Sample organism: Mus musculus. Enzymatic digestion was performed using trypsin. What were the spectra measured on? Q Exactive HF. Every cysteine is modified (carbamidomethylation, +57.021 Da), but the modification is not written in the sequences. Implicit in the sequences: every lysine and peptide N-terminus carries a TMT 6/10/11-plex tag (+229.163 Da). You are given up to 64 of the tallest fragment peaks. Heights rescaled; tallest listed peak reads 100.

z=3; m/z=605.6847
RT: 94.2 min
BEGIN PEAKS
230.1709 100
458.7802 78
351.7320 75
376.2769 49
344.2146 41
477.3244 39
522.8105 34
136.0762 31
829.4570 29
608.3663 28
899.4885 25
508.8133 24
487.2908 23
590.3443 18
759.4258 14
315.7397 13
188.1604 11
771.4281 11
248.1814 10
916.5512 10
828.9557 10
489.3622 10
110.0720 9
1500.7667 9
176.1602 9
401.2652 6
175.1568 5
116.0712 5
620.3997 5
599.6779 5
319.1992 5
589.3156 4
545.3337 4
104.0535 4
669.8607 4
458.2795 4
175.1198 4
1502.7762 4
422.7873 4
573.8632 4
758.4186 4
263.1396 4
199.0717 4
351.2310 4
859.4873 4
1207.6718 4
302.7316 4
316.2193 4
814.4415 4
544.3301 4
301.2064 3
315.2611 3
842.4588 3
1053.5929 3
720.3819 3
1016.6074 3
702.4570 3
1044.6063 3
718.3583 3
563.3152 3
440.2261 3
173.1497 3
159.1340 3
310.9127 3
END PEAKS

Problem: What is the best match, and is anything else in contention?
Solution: KDVDGAYMTK
Conf.: confident
Next best: none found

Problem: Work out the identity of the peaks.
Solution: immonium M (104.0535), immonium Y (136.0762), whole tag (230.1709), b2++ (351.7320), y1 (376.2769), b3++ (401.2652), b4++ (458.7802), y2 (477.3244), b5++ (487.2908), b6++ (522.8105), precursor-H2O+++ (599.6779), y3 (608.3663), b8++ (669.8607), b2 (702.4570), b9++ (720.3819), y4 (771.4281), y5 (842.4588), y6 (899.4885), b4 (916.5512), b6 (1044.6063), b7 (1207.6718)